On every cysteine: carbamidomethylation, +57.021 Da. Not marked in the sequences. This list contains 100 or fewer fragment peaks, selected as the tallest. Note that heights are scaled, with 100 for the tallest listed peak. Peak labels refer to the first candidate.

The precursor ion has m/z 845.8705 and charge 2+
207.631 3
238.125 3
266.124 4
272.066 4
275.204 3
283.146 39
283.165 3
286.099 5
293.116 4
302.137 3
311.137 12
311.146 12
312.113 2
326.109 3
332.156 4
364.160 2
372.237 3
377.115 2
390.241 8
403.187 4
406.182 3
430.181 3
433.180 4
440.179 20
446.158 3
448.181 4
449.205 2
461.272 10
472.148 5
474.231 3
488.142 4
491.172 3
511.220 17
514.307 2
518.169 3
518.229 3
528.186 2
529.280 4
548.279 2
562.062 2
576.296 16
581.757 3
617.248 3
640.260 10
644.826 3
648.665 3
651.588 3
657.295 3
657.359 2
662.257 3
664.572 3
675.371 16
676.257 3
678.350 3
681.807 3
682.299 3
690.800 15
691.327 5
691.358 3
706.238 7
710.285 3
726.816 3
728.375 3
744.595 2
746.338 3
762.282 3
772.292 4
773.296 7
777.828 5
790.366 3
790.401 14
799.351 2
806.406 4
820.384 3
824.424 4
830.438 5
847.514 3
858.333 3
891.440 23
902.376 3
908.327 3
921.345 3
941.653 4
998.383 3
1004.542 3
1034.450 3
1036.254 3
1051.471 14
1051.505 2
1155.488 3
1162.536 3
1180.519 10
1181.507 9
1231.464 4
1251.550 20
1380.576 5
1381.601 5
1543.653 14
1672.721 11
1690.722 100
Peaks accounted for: 275.204 is y2 +KK, 390.241 is y3 +D, 461.272 is y4 +A, 576.296 is y5 +D, 675.371 is y6 +V, 790.401 is y7 +D, 891.440 is y8 +T, 1051.471 is y9 +C, 1180.519 is y10 +E, 1251.550 is y11 +A, 1380.576 is y12 +E, 690.800 is y12^2, 1543.653 is y13 +Y, 311.137 is b2 +FY, 440.179 is b3 +E, 511.220 is b4 +A, 640.260 is b5 +E, 657.359 is y6-H2O, 1034.450 is y9-NH3, 581.757 is y10-H2O^2, 681.807 is y12-H2O^2, 682.299 is y12-NH3^2, 283.146 is a2, 1690.722 is p, 377.115 is CTD internal
Best hit: FYEAECTDVDADKK (prob. 0.99)
Molecular formula: C72H107N17O28S; Protein: Probable NADH-ubiquinone oxidoreductase C3A11.07, mitochondrial (SPAC3A11.07, O14121); Location: 162-175; Taxon: Schizosaccharomyces pombe; Observed mass: 1689.726 Da

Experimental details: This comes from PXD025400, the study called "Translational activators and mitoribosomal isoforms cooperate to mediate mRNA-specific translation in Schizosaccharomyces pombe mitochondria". The sample comes from Schizosaccharomyces pombe 927. Anti-cMyc immunoprecipitation from mitochondria (Mg2+), short SDS-PAGE migration, Coomassie staining, in-gel trypsin digestion; nanoElute C18 Aurora column 100 min gradient, timsTOF Pro PASEF DDA, m/z 100-1700. Experimental condition: material: mitochondria; extract: anti-cMyc immunoprecipitate. Proteins were proteolysed with trypsin. Data acquired on timsTOF Pro.